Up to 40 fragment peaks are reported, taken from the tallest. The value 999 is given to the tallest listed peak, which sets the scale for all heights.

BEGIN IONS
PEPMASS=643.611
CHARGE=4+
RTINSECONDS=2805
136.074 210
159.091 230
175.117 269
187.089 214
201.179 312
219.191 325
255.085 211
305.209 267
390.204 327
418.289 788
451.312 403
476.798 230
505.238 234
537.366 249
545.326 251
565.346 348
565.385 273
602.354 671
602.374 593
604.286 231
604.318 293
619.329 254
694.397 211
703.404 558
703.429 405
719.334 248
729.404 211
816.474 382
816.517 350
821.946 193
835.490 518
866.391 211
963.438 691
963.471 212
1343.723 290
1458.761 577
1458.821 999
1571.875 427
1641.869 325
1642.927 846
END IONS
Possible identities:
#1 (itraq8)-K(itraq8)SQYLDDIAILTGGTVIR: 0.99
PTMs: an iTRAQ 8-plex tag on the N-terminus and an iTRAQ 8-plex tag on K1; Elemental formula: C101[13C]14H195N29[15N]2O34; Share of listed intensity explained: 38%; Cleavages seen: 10 of 17; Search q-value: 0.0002; Measured neutral mass: 2570.415 Da; Order not fixed by the main ion series: K1-Q3, Y4-L5, G14-I17
Fragment matches:
- imm(Y), 136.074
- y1, 175.117
- whole tag, 305.209
- b3²⁺, 476.798
- y5, 545.326
- y6, 602.354
- y7, 703.404
- y8, 816.474
- b9²⁺, 821.946
- y13, 1343.723
- b7, 1458.821
- b8, 1571.875
- b9, 1642.927

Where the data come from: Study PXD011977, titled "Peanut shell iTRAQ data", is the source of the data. Organism of origin: Arachis hypogaea. Recorded for this sample: run type: fraction series; material: shell; extract: high-pH reversed-phase peptide fraction; itraq channels: mixed treatment conditions. Protease for the digest: trypsin. Data acquired on TripleTOF 5600.